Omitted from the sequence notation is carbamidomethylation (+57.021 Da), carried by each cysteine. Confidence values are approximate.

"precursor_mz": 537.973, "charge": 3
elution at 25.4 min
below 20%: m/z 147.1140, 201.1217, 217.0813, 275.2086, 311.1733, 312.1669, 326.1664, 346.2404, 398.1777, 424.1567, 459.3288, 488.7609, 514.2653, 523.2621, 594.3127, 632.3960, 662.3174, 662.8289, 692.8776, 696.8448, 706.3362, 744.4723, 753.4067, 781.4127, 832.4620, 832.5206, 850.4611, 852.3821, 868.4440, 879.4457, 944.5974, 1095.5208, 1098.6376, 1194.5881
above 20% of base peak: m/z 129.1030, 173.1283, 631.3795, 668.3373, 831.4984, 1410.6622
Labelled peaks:
831.4984,y8
668.3373,b7
631.3795,y6
129.1030,y1-18
744.4723,y7
514.2653,b5
781.4127,b8
459.3288,y4
868.4440,b9
346.2404,y3
692.8776,y14^2
275.2086,y2
147.1140,y1
1098.6376,y11
Candidate peptides:
* VKGDNPGISIGDIAKK: 99%
Elemental formula: C70H122N20O23 | Theoretical neutral mass: 1610.8992 Da | Share of listed intensity explained: 46% | Protein's organism: Cyprinus carpio | Measured neutral mass: 1610.897 Da | Residues the ladder does not order: V1-K2, G3-N5, P6-G7, G11-D12

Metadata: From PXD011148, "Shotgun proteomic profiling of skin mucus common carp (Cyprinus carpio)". The sample was taken from Cyprinus carpio. Conditions of this sample: material: skin mucus; treatment: non-exposed control; group: non-exposed control. enzyme=trypsin. Spectra from TripleTOF 5600.